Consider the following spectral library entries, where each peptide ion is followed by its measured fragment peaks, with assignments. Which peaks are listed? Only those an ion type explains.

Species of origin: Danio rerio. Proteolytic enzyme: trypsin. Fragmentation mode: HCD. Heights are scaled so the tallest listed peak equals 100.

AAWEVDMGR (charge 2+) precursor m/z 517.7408
115.087 23 a2
143.082 10 b2
158.093 10 y1-NH3
159.092 100 W immonium
175.119 43 y1
329.161 7 b3
363.182 42 y3
415.195 11 WEV internal
438.191 8 y7-NH3++
478.209 26 y4
577.277 56 y5
688.309 12 y6-H2O
706.320 78 y6
892.400 28 y7
Certainty: near certain, 99%

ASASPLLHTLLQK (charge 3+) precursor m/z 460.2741
147.113 47 y1
159.077 100 b2
212.103 24 b3-H2O
246.109 10 SAS internal
257.161 17 y2-H2O
258.146 27 y2-NH3
275.172 14 y2
280.166 11 SPL-H2O internal
298.177 17 SPL internal
352.200 10 LHT internal
370.227 14 y6++
388.257 15 y3
426.768 9 y7++
465.283 17 LLHT internal
483.312 11 y8++
501.340 11 y4
522.834 10 y9-H2O++
531.838 83 y9++
566.351 9 y10-H2O++
575.355 29 y10++
602.389 29 y5
675.420 13 PLLHTL internal
721.436 9 y6-H2O
739.448 75 y6
852.532 51 y7
965.615 18 y8
1062.670 29 y9
Certainty: near certain, 99%

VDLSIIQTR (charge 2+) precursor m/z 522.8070
112.087 1 R-NH3 immonium
158.093 2 y1-NH3
173.129 8 LS-CO internal
175.119 15 y1
183.114 2 LS-H2O internal
187.108 20 a2
199.181 3 II-CO internal
201.124 18 LS internal
215.103 37 b2
227.176 2 II internal
229.119 3 DL internal
242.151 3 IQ internal
259.141 3 y2-NH3
276.168 6 y2
296.197 4 LSI-H2O internal
298.141 6 DLS-H2O internal
314.208 2 LSI internal
316.151 4 DLS internal
328.188 6 b3
386.216 1 y3-H2O
387.199 4 y3-NH3
397.209 12 b4-H2O
404.226 17 y3
415.220 5 b4
429.235 1 DLSI internal
500.281 3 y4-NH3
517.310 58 y4
630.395 46 y5
699.417 3 y6-H2O
700.406 2 y6-NH3
717.427 100 y6
812.500 2 y7-H2O
830.511 49 y7
927.528 4 y8-H2O
945.539 42 y8
Certainty: near certain, 99%